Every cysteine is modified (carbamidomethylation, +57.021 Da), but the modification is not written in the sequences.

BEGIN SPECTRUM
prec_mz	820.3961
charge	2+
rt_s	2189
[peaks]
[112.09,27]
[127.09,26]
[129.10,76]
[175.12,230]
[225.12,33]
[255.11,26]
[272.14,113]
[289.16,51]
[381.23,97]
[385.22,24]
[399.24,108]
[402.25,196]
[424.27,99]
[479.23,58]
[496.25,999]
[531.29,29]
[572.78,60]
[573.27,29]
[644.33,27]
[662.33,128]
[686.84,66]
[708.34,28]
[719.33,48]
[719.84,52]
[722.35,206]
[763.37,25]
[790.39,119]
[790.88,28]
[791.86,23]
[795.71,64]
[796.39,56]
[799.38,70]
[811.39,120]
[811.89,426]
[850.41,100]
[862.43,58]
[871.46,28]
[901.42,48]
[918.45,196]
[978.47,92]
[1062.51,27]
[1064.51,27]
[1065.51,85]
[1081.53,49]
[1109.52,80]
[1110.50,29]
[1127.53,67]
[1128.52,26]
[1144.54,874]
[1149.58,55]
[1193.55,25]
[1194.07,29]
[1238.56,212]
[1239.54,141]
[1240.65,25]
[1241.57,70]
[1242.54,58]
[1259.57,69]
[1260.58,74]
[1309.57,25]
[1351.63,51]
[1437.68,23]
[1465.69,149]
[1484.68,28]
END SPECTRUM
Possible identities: {"(pyro)-QLRDPEQQMELNR": 0.99}
Chemical formula: C67H110N22O24S; Monoisotopic mass: 1638.7784 Da; Share of listed intensity explained: 78%; Cleavages seen: 10 of 12; Protein match: Low-density lipoprotein receptor class A domain-containing protein 4 (LDLRAD4, O15165); Order not shown by the fragments: Q1-L2, P5-E6
Assignments: 112.09 [imm R-NH3], 175.12 [y1], 225.12 [b2], 272.14 [y2-NH3], 289.16 [y2], 381.23 [b3], 385.22 [y3-NH3], 402.25 [y3], 479.23 [b4-NH3], 496.25 [b4], 531.29 [y4], 572.78 [y9^2+], 644.33 [y5-H2O], 662.33 [y5], 708.34 [y11^2+], 722.35 [b6], 790.39 [y6], 811.39 [parent-H2O^2+], 811.89 [parent-NH3^2+], 850.41 [b7], 901.42 [y7-NH3], 918.45 [y7], 978.47 [b8], 1109.52 [b9], 1127.53 [y9-NH3], 1144.54 [y9], 1238.56 [b10], 1241.57 [y10-H2O], 1242.54 [y10-NH3], 1259.57 [y10], 1260.58 [y10 13C], 1351.63 [b11], 1437.68 [a12], 1465.69 [b12]

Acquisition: Sample source (organism): Homo sapiens. The peptide ions were fragmented by HCD.